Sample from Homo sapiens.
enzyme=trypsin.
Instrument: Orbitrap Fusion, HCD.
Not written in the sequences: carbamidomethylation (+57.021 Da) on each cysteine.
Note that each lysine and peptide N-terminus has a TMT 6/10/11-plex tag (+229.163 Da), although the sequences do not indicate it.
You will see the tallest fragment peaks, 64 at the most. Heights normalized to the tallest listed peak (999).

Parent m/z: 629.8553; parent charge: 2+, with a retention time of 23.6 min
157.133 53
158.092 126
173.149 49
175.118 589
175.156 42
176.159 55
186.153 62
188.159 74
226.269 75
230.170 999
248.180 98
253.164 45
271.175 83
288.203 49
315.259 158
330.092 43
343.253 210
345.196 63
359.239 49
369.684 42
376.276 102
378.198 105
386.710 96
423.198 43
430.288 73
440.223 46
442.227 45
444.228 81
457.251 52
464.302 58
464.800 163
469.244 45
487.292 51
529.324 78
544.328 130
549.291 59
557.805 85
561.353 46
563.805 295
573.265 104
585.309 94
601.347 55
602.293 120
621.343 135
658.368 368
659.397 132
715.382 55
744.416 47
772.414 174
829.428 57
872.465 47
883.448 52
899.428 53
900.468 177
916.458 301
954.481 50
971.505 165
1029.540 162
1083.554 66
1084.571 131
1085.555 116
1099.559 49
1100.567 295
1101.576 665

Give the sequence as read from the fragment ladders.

Precursor m/z = 629.8553, charge = 2+, neutral mass = 1257.696 Da.

y series, read from the C-terminus, beginning at water plus a proton (19.018):
y1 175.118: +156.100 = R
y2 288.203: +113.085 = L/I
y3 359.239: +71.036 = A
y4 487.292: +128.053 = Q
y5 601.347: +114.055 = N
y6 715.382: +114.035 = N
y7 829.428: +114.046 = N
y8 916.458: +87.030 = S
MH+ minus the last y ion: 342.25 = L/I with the terminal +229.16

b series, read from the N-terminus, beginning at a proton (1.007):
b1 343.253: +342.246 = L/I with the terminal +229.16
b2 430.288: +87.035 = S
b3 544.328: +114.040 = N
b4 658.368: +114.040 = N
b5 772.414: +114.046 = N
b6 900.468: +128.054 = Q
b7 971.505: +71.037 = A
Step from the last b ion to MH+ less water: 269.19 = tentatively L/I + R, order unknown

The matching sequence is LSNNNQALR, which has a calculated mass of 1257.699 Da. These steps cannot tell L from I.

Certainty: confident, 99%
Interpreted peaks: 158.09 y1-NH3, 175.12 y1, 230.17 tag ion, 271.18 y2-NH3, 288.20 y2, 315.26 a1, 343.25 b1, 359.24 y3, 430.29 b2, 487.29 y4, 544.33 b3, 601.35 y5, 621.34 p-NH3^2+, 658.37 b4, 715.38 y6, 744.42 a5, 772.41 b5, 829.43 y7, 883.45 b6-NH3, 899.43 y8-NH3, 900.47 b6, 916.46 y8, 954.48 b7-NH3, 971.51 b7